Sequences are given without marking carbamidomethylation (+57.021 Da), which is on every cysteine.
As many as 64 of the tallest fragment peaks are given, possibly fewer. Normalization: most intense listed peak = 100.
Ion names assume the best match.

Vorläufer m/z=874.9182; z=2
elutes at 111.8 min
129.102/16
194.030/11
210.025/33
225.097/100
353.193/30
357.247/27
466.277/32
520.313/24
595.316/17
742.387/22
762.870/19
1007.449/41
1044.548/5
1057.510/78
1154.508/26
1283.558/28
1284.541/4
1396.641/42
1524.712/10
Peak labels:
357.247 → y3
520.313 → y4
1007.449 → y8
1154.508 → y9
1283.558 → y10
1396.641 → y11
762.870 → y12 2+
225.097 → b2
353.193 → b3
466.277 → b4
595.316 → b5
742.387 → b6
129.102 → y1-H2O
Leading candidate: SHKIEFPCDDYPIK
Estimated probability: 99%
Not ruled out: none close
Modifications: only the fixed ones
Chemical formula: C79H117N19O24S
Calculated monoisotopic mass: 1747.8240 Da
Cleavages seen: 7 of 13
Protein match: UPF0250 protein PP_4802 (PP_4802, Q88DM3)
Residues: 8-21
Measured neutral mass: 1747.822 Da
Order not fixed by the main ion series: S1-H2, P7-D10, P12-K14

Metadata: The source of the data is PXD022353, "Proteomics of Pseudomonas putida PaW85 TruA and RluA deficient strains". This one is from Pseudomonas putida KT2440. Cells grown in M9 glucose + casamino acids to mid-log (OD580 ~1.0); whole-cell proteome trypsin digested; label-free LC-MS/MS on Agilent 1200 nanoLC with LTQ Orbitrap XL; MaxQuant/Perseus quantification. Recorded for this sample: strain: PaW85 (KT2440 isogenic); material: whole cells; genotype: rluA deletion; medium: M9 glucose + casamino acids; time: mid-log phase. Proteins were proteolysed with trypsin. Recorded on LTQ Orbitrap XL.